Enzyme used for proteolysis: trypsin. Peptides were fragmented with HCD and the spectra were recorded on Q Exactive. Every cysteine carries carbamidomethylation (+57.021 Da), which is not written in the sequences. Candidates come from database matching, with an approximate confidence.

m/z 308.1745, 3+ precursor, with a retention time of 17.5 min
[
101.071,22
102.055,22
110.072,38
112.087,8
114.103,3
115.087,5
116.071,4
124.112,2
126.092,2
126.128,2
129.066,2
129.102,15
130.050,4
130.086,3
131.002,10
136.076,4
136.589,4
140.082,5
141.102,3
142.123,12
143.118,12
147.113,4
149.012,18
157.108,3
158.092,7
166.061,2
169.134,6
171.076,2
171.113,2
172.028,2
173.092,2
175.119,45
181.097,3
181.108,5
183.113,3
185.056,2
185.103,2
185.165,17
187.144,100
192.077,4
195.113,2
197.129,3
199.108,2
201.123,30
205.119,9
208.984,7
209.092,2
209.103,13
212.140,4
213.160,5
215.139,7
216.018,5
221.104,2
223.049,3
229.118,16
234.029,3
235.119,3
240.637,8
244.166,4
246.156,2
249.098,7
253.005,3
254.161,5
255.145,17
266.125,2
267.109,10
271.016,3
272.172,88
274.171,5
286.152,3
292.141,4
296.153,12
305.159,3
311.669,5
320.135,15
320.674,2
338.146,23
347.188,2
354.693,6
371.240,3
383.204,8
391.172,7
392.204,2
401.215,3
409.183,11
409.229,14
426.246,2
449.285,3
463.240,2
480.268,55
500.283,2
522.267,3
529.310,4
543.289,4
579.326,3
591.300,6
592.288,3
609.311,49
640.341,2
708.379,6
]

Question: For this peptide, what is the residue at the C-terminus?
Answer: Residue: arginine (R).

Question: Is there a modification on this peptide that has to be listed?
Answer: No modification to report.

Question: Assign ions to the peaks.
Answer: y1 +R at 175.119, y2 +P at 272.172, y2++ at 136.589, y3 +H at 409.229, y3++ at 205.119, y4 +A at 480.268, y4++ at 240.637, y5 +E at 609.311, y5++ at 305.159, y6 +V at 708.379, y6++ at 354.693, b2 +TI at 215.139, y1-H2O at 157.108, y1-NH3 at 158.092, y2-H2O at 254.161, y2-NH3 at 255.145, y3-NH3 at 392.204, y4-NH3 at 463.240, y5-H2O at 591.300, y5-NH3 at 592.288, y5-H2O++ at 296.153, b2-H2O at 197.129, a2 at 187.144, AH-CO internal at 181.108, IV-CO internal at 185.165, VE-CO internal at 201.123, AH internal at 209.103, IV internal at 213.160, VE internal at 229.118, HP internal at 235.119, EAH-H2O internal at 320.135, EAH internal at 338.146, Imm-E at 102.055, Imm-H at 110.072, Imm-R-NH3 at 112.087

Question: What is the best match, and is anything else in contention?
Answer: TIVEAHPR
Probability correct: 99%
Not ruled out: none close